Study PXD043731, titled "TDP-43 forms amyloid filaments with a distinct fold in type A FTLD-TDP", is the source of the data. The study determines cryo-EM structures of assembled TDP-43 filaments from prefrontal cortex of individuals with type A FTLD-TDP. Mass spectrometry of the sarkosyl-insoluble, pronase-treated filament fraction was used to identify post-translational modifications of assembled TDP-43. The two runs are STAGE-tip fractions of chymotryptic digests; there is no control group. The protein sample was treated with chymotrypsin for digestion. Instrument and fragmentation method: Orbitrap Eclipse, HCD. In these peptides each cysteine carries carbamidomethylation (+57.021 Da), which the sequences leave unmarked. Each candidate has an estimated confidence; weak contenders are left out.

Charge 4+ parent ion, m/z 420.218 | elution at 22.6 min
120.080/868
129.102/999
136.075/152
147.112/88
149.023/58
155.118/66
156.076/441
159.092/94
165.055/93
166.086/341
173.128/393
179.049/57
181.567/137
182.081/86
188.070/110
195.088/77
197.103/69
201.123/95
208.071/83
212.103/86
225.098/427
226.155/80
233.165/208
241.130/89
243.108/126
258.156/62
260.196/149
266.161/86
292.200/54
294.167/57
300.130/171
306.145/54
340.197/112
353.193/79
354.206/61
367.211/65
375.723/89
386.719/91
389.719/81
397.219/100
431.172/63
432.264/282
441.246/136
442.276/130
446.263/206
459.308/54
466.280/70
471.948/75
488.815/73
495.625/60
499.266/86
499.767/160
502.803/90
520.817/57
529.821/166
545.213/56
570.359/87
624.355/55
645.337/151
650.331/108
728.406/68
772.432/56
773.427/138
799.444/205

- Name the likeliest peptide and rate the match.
  LKEQRVHLENMGSH [very high]

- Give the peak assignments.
  y1 at 156.076, y2-H2O at 225.098, b7²⁺ at 446.263, y3 at 300.130, y2 at 243.108, b8²⁺ at 502.803, y4 at 431.172, b3-NH3 at 354.206, y5 at 545.213, b10²⁺ at 624.355

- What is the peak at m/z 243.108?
  The ion observed at m/z 243.108 is y2. It represents the last 2 residues (SH), charge 1+.

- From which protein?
  Spectrin beta chain, erythrocytic (SPTB, P11277), residues 123 to 136 (other genes whose proteins hold it: 1).

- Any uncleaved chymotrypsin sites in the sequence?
  Missed sites: 2, after L1 and L8.